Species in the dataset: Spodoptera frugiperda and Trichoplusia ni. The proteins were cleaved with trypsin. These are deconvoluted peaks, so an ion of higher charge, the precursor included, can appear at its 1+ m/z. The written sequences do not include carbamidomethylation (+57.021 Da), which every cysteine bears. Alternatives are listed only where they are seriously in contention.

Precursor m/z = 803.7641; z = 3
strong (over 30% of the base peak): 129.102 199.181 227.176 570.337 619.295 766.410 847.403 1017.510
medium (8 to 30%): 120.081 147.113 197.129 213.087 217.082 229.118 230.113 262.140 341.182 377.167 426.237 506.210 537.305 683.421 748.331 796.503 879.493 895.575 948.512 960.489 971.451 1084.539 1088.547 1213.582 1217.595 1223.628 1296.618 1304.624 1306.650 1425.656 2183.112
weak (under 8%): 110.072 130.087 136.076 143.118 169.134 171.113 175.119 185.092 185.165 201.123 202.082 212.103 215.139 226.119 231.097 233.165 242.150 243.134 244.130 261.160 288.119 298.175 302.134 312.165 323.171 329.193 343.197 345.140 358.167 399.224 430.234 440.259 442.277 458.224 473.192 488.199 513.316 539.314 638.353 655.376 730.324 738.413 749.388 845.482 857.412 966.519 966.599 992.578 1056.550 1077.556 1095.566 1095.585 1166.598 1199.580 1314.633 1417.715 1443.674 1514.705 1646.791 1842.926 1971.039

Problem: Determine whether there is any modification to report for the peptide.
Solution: No, there is none to report.

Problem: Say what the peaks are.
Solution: 199.181: a(2), 847.403: y(7), 1017.510: y(9), 619.295: y(5), 227.176: b(2), 129.102: y(1)-H2O, 748.331: y(6), 262.140: y(2), 1088.547: y(10), 341.182: int. PDK, 1304.624: y(12), 377.167: y(3), 506.210: y(4), 213.087: int. PD, 147.113: y(1), 537.305: int. PDKPV, 426.237: int. PVTQ, 230.113: int. TQ, 2183.112: y(20), 217.082: int. SE, 960.489: y(8), 197.129: int. PV, 1217.595: y(11), 229.118: int. VE, 730.324: y(6)-H2O, 169.134: int. PV-CO, 488.199: y(4)-H2O, 244.130: y(2)-H2O, 243.134: int. EL, 201.123: int. VT, 242.150: int. QI, 288.119: int. SEA, 1417.715: y(13), 130.087: y(1)-NH3, 638.353: int. PDKPVT, 298.175: int. PVT, 992.578: b(9), 1971.039: y(18), 185.092: int. PD-CO, 343.197: int. TQI, 215.139: int. EL-CO, 1842.926: y(17), 399.224: int. GIVE, 345.140: int. SEAG, 143.118: int. GI-CO, 458.224: int. QISE, 473.192: int. LEDD, 171.113: int. GI, 212.103: int. TQ-H2O, 1199.580: y(11)-H2O

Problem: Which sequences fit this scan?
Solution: LLPDKPVTQISEAGIVELEDDK, near certain, 99%

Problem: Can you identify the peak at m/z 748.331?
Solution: It is y(6) at m/z 748.331: the last 6 residues (ELEDDK), charge 1+.